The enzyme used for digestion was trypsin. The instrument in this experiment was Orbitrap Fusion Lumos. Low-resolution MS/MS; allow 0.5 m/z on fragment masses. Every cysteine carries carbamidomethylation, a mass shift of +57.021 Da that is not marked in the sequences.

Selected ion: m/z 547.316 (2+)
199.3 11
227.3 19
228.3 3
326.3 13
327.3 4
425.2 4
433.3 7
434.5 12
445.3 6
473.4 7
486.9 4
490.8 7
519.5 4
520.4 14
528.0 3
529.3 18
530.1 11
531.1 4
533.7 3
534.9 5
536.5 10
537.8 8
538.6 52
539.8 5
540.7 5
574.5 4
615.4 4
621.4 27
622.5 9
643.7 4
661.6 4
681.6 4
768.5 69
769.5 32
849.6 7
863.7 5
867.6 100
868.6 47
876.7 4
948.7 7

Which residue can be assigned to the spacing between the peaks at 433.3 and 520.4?
It works out to 87.1, which fits serine (S) (residue mass 87.0).

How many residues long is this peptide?
Its length is 10 residues.

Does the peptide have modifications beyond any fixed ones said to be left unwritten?
Nope.

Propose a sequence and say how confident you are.
LLVFTSSQAK (almost certain, 99%)

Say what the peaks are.
433.3 [y4]; 520.4 [y5]; 621.4 [y6]; 768.5 [y7]; 867.6 [y8]; 434.5 [y8++]; 490.8 [y9++]; 227.3 [b2]; 326.3 [b3]; 473.4 [b4]; 574.5 [b5]; 661.6 [b6]; 876.7 [b8]; 849.6 [y8-H2O]; 199.3 [a2]; 538.6 [precursor-H2O++]; 622.5 [y6 iso1]; 769.5 [y7 iso1]; 868.6 [y8 iso1]

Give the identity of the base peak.
m/z 867.6 is assigned as y8, that is, the last 8 residues (VFTSSQAK), charge 1+.